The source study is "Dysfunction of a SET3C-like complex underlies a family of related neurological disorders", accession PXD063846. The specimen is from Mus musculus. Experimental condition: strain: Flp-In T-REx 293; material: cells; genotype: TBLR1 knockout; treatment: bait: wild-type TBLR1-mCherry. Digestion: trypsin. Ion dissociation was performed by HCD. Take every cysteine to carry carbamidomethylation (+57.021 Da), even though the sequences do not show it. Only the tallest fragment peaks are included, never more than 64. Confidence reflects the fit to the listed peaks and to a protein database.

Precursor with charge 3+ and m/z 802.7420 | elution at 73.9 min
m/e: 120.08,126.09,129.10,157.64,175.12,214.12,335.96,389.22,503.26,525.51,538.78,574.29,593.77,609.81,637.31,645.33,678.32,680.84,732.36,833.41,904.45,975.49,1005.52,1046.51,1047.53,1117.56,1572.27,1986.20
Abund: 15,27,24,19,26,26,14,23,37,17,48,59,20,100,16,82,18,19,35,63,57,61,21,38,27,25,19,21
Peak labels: no ion series assigned
Sequence: no reliable match
Measured neutral mass: 2405.204 Da